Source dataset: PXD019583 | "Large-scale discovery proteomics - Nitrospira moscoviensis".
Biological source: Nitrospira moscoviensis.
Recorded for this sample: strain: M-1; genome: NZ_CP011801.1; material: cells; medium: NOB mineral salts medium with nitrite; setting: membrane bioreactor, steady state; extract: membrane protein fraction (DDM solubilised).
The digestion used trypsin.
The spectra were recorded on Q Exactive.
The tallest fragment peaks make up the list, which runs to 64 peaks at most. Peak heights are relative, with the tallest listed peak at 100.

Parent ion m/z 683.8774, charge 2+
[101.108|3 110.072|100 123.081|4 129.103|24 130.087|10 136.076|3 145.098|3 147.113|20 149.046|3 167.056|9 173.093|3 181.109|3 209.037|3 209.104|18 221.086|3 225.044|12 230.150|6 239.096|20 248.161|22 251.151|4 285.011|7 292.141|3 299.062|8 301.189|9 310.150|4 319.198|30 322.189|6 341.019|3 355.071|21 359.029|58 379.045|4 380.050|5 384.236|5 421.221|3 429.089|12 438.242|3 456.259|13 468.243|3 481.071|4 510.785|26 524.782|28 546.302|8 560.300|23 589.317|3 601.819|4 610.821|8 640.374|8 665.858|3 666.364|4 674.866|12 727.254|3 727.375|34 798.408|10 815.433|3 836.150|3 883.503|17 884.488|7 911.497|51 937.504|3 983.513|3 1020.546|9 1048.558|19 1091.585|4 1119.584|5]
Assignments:
- 110.07: imm H
- 911.50: b8
- 727.38: b6
- 319.20: y3
- 524.78: b9 2+
- 129.10: a1
- 560.30: b10 2+
- 248.16: y2
- 147.11: y1
- 1048.56: b9
- 209.10: int. HA
- 883.50: a8
- 456.26: y4
- 674.87: precursor-H2O 2+
- 798.41: b7
- 130.09: y1-NH3
- 301.19: y3-H2O
- 640.37: y6
- 610.82: b11 2+
- 322.19: int. ALH
- 230.15: y2-H2O
- 1119.58: b10
- 384.24: b3
- 601.82: b11-H2O 2+
- 310.15: int. HAT
- 251.15: int. LH
- 181.11: int. HA-CO
- 173.09: int. AT
- 438.24: y4-H2O
- 145.10: int. AT-CO
- 983.51: y9
- 292.14: int. HAT-H2O
- 101.11: imm K
Best candidate: [Formyl]-KARVEDALHATK 60%; K[Formyl]ARVEDALHATK 15%; other 25%
Precursor neutral mass: 1365.740 Da